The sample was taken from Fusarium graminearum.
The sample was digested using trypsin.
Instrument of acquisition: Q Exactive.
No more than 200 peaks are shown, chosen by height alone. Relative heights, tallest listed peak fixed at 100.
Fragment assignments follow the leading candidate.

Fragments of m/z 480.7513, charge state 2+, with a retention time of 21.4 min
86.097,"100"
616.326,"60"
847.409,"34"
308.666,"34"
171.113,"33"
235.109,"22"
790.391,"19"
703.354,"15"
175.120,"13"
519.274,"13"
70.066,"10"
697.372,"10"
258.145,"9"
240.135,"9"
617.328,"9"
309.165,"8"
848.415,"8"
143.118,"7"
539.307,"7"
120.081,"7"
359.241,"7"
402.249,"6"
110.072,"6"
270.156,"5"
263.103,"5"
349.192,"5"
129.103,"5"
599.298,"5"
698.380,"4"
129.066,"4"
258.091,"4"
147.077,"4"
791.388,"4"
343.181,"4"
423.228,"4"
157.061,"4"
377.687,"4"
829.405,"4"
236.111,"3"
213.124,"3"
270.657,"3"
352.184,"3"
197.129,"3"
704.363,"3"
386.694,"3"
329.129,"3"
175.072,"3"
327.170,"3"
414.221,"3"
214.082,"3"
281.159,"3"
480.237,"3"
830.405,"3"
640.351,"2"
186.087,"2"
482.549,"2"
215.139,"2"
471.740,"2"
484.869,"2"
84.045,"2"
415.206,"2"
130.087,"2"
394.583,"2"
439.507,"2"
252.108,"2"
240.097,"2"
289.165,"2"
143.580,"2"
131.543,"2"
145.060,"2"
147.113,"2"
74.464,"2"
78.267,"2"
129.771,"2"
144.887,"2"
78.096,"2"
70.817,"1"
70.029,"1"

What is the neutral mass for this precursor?
959.488 Da, which is the difference m/z − 1.00728 multiplied by 2.

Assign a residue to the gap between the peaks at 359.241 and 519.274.
With a residue mass of 160.031, cysteine (C) with carbamidomethylation matches the gap of 160.033.

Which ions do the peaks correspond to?
175.120 y1; 359.241 y3; 519.274 y4; 616.326 y5; 308.666 y5++; 703.354 y6; 352.184 y6++; 790.391 y7; 847.409 y8; 171.113 b2; 258.145 b3; 599.298 y5-NH3; 343.181 y6-H2O++; 386.694 y7-H2O++; 829.405 y8-H2O; 415.206 y8-H2O++; 240.135 b3-H2O; 327.170 b4-H2O; 143.118 a2; 145.060 int. GS; 147.077 int. SS-CO; 157.061 int. SS-H2O; 175.072 int. SS; 258.091 int. PC[Carbamidomethyl]; 329.129 int. PC[Carbamidomethyl]A; 70.066 Imm-P; 86.097 Imm-L/I; 309.165 y5++ isotope; 617.328 y5 isotope; 704.363 y6 isotope; 791.388 y7 isotope; 830.405 y8-H2O isotope; 848.415 y8 isotope

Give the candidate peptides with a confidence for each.
LGSSPC[Carbamidomethyl]AIR [near certain]
Likely interfering peptide: DFGTHLNR (2+), giving 263.103 b2; 289.165 y2; 402.249 y3; 539.307 y4; 640.351 y5; 697.372 y6